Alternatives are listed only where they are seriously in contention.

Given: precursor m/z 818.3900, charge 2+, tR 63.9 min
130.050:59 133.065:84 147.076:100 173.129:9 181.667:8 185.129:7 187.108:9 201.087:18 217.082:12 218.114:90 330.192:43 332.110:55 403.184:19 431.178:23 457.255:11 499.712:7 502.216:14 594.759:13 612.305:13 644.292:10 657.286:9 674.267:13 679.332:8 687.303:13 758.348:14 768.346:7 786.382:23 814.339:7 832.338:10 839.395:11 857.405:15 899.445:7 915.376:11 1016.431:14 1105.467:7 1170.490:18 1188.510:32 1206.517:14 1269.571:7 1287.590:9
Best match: TDDVAGDGTTTATVLAQ
Estimated confidence: secure
Molecular formula: C66H110N18O30; Theoretical neutral mass: 1634.7635 Da; Mass error: +1.2 ppm; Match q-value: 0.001; Protein match: Chaperonin GroEL 2 (groEL2, P9WPE7); Position in protein: 80-96; Taxon: Mycobacterium tuberculosis; Measured neutral mass: 1634.765 Da; Residues whose order the peaks leave open: T1-D2, G6-D7, G8-T9, T10-A12, V14-L15
Peak labels:
- y(1), 147.076
- y(2), 218.114
- b(2), 217.082
- b(3), 332.110
- b(4), 431.178
- b(5), 502.216
- b(7), 674.267
- b(9), 832.338
- b(12), 1105.467
- b(13), 1206.517
- y(1)-NH3, 130.050
- y(2)-NH3, 201.087
- b(10)-H2O, 915.376
- b(13)-H2O, 1188.510
- a(4), 403.184
- LA internal, 185.129

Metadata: The analysed material came from Mycobacterium tuberculosis H37Rv. Protein digestion was performed with trypsin. The instrument used was Orbitrap Eclipse.